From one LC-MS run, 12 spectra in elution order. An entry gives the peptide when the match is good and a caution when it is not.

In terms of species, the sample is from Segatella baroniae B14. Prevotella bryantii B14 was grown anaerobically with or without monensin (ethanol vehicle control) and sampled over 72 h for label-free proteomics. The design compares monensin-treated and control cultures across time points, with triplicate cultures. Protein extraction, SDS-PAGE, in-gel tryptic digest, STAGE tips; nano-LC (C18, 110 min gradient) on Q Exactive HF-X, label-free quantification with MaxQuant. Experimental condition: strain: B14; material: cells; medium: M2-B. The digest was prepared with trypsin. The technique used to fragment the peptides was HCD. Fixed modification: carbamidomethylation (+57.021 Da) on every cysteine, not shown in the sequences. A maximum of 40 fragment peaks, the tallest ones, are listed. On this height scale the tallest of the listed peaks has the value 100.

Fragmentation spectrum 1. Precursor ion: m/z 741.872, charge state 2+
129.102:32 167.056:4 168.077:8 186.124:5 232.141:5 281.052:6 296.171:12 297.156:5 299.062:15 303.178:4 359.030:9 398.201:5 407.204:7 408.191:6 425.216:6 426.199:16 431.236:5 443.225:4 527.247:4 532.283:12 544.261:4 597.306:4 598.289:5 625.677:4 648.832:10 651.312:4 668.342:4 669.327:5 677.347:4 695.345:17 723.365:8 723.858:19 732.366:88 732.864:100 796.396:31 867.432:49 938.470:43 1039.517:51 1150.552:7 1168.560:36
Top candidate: QGKETAATYTQAGR selected as M+1 (prob. 99%)
Share of listed intensity explained: 81%
Protein match: YqeY family protein (PBR_2748, D8DZ35)
Location: 61-74
Peak annotations: b2-18 (168.077), int(GK) (186.124), y2 (232.141), b3-18 (296.171), b3-17 (297.156), y3 (303.178), b4-18 (425.216), b4-17 (426.199), y4 (431.236), b4 (443.225), b5-17 (527.247), y5 (532.283), b6-17 (598.289), y12^2+ (648.832), b7-18 (668.342), b7-17 (669.327), y13^2+ (677.347), y6 (695.345), precursor-18^2+ (732.366), precursor-17^2+ (732.864), y7 (796.396), y8 (867.432), y9 (938.470), y10 (1039.517), y11-18 (1150.552), y11 (1168.560)

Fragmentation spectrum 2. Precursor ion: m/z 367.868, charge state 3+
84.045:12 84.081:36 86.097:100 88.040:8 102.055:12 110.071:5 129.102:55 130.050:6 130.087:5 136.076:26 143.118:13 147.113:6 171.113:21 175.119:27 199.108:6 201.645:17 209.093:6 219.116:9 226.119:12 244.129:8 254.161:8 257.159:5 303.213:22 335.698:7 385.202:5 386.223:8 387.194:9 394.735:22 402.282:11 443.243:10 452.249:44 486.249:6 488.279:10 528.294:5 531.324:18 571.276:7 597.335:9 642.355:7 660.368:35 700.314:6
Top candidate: (+27.99)-GIDKEEVKR (prob. 85%)
Share of listed intensity explained: 69%
Protein match: Elongation factor Tu (tuf, D8DU25)
Location: 282-290
Peak annotations: immonium E-18 (84.045), immonium K-17 (84.081), immonium L/I (86.097), immonium D (88.040), immonium E (102.055), a2 (171.113), y1 (175.119), b2 (199.108), y3^2+ (201.645), int(DK) (244.129), y4-18^2+ (257.159), y2 (303.213), y6-17^2+ (386.223), y6^2+ (394.735), y3 (402.282), y7-18^2+ (443.243), y7^2+ (452.249), y4 (531.324), b5 (571.276), y5-18 (642.355), y5 (660.368), b6 (700.314)

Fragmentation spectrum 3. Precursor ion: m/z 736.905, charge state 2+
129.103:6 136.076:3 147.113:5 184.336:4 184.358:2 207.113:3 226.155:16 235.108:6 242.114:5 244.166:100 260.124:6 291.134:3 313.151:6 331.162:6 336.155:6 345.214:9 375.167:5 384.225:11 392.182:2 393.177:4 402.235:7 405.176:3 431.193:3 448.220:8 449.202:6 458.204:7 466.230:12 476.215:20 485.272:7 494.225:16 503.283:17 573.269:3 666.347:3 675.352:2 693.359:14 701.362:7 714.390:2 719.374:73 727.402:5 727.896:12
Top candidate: RPQQASLTVASTGR selected as M+1 (prob. 55%)
Peak annotations: precursor-18^2+ (727.402), precursor-17^2+ (727.896)

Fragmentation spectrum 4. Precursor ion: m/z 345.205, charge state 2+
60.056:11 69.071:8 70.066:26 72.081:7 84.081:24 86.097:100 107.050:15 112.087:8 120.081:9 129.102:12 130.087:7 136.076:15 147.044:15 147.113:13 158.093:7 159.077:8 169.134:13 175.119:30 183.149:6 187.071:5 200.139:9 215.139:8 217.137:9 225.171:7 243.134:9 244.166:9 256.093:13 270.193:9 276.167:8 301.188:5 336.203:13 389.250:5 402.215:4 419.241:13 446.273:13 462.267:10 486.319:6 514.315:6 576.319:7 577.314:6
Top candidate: IGAAMVK (prob. 45%)
Peak annotations: immonium V (72.081), immonium K-17 (84.081), immonium L/I (86.097), y1-18 (129.102), y1-17 (130.087), y1 (147.113), precursor-18^2+ (336.203), y6 (576.319)

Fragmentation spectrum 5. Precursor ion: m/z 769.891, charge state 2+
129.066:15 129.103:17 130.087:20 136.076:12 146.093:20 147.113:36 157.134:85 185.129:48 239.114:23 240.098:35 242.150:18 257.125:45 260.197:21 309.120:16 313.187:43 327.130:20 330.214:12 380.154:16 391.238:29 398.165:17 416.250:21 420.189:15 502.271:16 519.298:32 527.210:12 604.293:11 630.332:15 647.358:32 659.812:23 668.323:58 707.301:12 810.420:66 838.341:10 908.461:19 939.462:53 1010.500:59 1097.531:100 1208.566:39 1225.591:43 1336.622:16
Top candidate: ALQQSAEYQQMIK selected as M+1 (prob. 99%)
Share of listed intensity explained: 78%
Protein match: Thioredoxin family protein (PBR_1067, D8DUP7)
Location: 172-184
Peak annotations: y1-18 (129.103), y1-17 (130.087), immonium Y (136.076), y1 (147.113), a2 (157.134), b2 (185.129), int(LQ) (242.150), int(QQ) (257.125), y2 (260.197), b3 (313.187), y3 (391.238), int(YQQ) (420.189), y4-17 (502.271), y4 (519.298), y10-18^2+ (604.293), y5-17 (630.332), y5 (647.358), y11-18^2+ (668.323), y6 (810.420), y7 (939.462), y8 (1010.500), y9 (1097.531), y10-17 (1208.566), y10 (1225.591), y11-17 (1336.622)

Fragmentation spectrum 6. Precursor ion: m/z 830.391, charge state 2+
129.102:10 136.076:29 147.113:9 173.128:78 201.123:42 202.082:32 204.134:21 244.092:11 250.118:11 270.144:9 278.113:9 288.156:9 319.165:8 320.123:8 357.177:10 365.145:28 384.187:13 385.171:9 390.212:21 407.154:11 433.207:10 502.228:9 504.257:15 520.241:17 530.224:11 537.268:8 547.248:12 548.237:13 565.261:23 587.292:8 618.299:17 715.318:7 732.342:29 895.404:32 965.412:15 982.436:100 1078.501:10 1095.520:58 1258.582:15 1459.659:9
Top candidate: SLSNYLSYNNNWGK (prob. 99%)
Share of listed intensity explained: 87%
Protein match: TonB-dependent receptor, plug (PBR_0363, D8DY14)
Location: 514-527
Specificity: one end was not made by the enzyme
Peak annotations: y1-18 (129.102), immonium Y (136.076), y1 (147.113), a2 (173.128), b2 (201.123), int(SN) (202.082), y2 (204.134), int(NY-28) (250.118), b3-18 (270.144), int(NY) (278.113), b3 (288.156), int(SNY) (365.145), b4-18 (384.187), b4-17 (385.171), y3 (390.212), y4 (504.257), a5 (537.268), b5-18 (547.248), b5-17 (548.237), b5 (565.261), y5 (618.299), y6-17 (715.318), y6 (732.342), y7 (895.404), y8-17 (965.412), y8 (982.436), y9-17 (1078.501), y9 (1095.520), y10 (1258.582), y12 (1459.659)

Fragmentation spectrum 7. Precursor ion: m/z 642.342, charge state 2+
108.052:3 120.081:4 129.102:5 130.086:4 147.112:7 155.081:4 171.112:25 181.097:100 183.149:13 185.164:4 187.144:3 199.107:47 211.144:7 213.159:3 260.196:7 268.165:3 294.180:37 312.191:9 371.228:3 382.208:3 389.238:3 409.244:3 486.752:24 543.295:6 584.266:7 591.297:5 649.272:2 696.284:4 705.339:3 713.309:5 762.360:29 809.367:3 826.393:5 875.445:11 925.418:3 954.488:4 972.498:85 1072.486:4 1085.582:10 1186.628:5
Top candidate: PTLPIGNSDELK (prob. 99%)
Share of listed intensity explained: 91%
Protein match: Probable periplasmic serine endoprotease DegP-like (htrA, D8DWJ3)
Location: 167-178
Specificity: one end was not made by the enzyme
Peak annotations: y1-18 (129.102), y1-17 (130.086), y1 (147.112), a2 (171.112), b2-18 (181.097), int(LP-28) (183.149), b2 (199.107), int(LP) (211.144), y2 (260.196), int(PIG) (268.165), b3-18 (294.180), b3 (312.191), y3-18 (371.228), int(PIGN) (382.208), y3 (389.238), b4 (409.244), y9^2+ (486.752), y10^2+ (543.295), int(PIGNSD) (584.266), y5 (591.297), y6 (705.339), y7 (762.360), y8 (875.445), y9-18 (954.488), y9 (972.498), y10 (1085.582), y11 (1186.628)

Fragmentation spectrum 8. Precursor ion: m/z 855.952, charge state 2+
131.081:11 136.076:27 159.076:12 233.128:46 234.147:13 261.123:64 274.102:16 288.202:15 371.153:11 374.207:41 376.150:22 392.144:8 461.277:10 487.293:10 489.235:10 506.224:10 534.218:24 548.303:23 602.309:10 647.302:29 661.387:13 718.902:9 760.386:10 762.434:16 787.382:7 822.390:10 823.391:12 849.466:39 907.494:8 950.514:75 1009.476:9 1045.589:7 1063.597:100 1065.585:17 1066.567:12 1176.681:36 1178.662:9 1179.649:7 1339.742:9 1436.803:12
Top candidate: SADPYILTSTLSNISK selected as M+1 (prob. 99%)
Share of listed intensity explained: 84%
Protein match: Pectinesterase family (PBR_0607, D8DZK1)
Location: 208-223
Peak annotations: a2 (131.081), immonium Y (136.076), b2 (159.076), int(PY-28) (233.128), y2 (234.147), int(PY) (261.123), b3 (274.102), b4 (371.153), int(PYI) (374.207), int(DPY) (376.150), int(PYIL) (487.293), int(DPYI) (489.235), a5 (506.224), b5 (534.218), y5 (548.303), b6 (647.302), y6 (661.387), y13^2+ (718.902), b7 (760.386), y7 (762.434), y8 (849.466), y9 (950.514), y10-18 (1045.589), y10 (1063.597), y11 (1176.681), y12 (1339.742), y13 (1436.803)

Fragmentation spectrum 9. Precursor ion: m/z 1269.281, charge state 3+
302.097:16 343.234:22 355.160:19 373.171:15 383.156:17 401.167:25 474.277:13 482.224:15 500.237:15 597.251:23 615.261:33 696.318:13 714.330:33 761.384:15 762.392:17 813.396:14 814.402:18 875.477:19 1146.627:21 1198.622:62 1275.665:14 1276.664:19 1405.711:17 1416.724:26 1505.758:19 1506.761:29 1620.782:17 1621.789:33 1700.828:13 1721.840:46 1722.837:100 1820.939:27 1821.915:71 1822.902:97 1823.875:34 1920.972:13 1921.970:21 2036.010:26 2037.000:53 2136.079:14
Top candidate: MNGTPATTMDITEPINLSN(+0.98)GGATVFAPGVNLEHFSAK selected as M+2 (prob. 35%); MN(+0.98)GTPATTMDITEPINLSNGGATVFAPGVNLEHFSAK selected as M+2 (prob. 15%); MNGTPATTMDITEPIN(+0.98)LSNGGATVFAPGVNLEHFSAK selected as M+2 (prob. 10%)
Peak annotations (first sequence): y7-17 (814.402), y11 (1198.622), y25-18^2+ (1276.664), y13 (1416.724), y29-18^2+ (1506.761), y33^2+ (1700.828)

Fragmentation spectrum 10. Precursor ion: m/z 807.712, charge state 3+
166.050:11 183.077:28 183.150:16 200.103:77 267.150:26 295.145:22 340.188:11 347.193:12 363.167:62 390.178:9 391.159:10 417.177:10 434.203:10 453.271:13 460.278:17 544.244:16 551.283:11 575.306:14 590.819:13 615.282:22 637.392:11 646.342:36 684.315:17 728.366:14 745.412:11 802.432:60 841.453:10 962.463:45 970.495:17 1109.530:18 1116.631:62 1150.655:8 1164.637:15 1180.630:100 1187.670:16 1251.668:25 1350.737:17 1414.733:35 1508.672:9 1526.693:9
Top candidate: FFFQNPISDGGTFCGVADLAEK selected as M+1 (prob. 99%)
Share of listed intensity explained: 39%
Protein match: Aminopeptidase (pepC, D8DUW6)
Location: 153-174
Peak annotations: a2 (267.150), b2 (295.145), y3 (347.193), int(GGTF) (363.167), int(FQN) (390.178), y4 (460.278), y5 (575.306), y6 (646.342), b5 (684.315), y7 (745.412), y8 (802.432), y9 (962.463), y10 (1109.530), y15-18 (1508.672), y15 (1526.693)

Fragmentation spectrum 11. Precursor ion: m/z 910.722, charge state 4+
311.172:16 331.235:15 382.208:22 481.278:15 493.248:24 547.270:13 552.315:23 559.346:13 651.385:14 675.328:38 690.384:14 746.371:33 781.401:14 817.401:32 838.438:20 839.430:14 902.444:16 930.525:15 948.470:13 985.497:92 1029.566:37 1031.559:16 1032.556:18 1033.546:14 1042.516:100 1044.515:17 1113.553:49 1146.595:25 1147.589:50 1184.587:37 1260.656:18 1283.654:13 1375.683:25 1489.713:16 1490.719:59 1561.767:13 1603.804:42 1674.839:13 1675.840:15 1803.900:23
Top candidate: none found

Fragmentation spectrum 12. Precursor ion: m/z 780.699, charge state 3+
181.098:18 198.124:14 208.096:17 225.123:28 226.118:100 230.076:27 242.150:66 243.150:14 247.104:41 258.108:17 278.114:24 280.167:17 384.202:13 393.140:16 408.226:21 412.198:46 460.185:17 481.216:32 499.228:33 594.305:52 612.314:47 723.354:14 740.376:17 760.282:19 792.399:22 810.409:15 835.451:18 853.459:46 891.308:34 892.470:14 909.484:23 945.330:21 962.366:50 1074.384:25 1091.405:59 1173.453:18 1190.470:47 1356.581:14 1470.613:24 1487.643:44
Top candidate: IQPQWSLPTVVEAMQEAYNN plus a sodium ion in place of a proton (+21.982 Da), site not determined (prob. 40%)
Peak annotations: int(QP-28) (198.124), b2-17 (225.123), int(QP) (226.118), y2-17 (230.076), b2 (242.150), y2 (247.104), int(YN) (278.114), y3-17 (393.140), int(PQW) (412.198), int(EAMQ) (460.185), int(PQWS) (499.228), int(PQWSL) (612.314), b6-17 (723.354), b6 (740.376), y6 (760.282), b7-18 (835.451), b7 (853.459), y8-17 (945.330), y8 (962.366), y9-17 (1074.384), y9 (1091.405), y10-17 (1173.453), y10 (1190.470), y13-17 (1470.613), y13 (1487.643)